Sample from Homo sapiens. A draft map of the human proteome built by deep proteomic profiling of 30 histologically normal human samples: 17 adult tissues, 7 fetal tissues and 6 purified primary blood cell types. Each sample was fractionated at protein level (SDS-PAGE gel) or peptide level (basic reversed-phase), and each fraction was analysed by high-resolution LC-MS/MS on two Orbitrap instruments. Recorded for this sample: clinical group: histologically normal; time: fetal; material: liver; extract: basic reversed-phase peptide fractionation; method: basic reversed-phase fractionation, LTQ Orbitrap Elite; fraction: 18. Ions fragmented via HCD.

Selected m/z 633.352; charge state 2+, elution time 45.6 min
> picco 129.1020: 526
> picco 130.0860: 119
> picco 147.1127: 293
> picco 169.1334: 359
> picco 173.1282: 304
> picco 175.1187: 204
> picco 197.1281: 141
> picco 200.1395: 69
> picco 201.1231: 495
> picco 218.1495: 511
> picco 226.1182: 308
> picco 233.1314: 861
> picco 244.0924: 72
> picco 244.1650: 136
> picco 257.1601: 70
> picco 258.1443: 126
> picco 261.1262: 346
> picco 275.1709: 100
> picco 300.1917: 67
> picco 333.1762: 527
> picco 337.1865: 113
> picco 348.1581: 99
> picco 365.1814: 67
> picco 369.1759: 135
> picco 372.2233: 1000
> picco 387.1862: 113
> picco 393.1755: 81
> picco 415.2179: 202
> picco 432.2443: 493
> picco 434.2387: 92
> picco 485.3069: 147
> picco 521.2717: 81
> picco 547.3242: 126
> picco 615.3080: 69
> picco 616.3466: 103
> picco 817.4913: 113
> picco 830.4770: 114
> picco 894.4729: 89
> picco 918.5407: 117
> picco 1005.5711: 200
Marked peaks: y1 at 147.1127, y2 at 275.1709, y3 at 372.2233, y4 at 485.3069, y7 at 817.4913, y8 at 918.5407, y9 at 1005.5711, b2 at 261.1262, b3 at 348.1581, b8 at 894.4729, y1-H2O at 129.1020, y1-NH3 at 130.0860, y2-H2O at 257.1601, y2-NH3 at 258.1443, b2-CH4SO at 197.1281, b8-CH4SO at 830.4770, a2 at 233.1314, int STGF at 393.1755, int TGFK at 434.2387
Top hit: M[+15.9949]LSTGFKIPQK, probability 0.99
Modifications: oxidation on M1 | From protein: Carbamoyl-phosphate synthase [ammonia], mitochondrial (CPS1, P31327) | Position in protein: 1350-1360 | Protein's organism: Homo sapiens | Observed mass: 1264.689 Da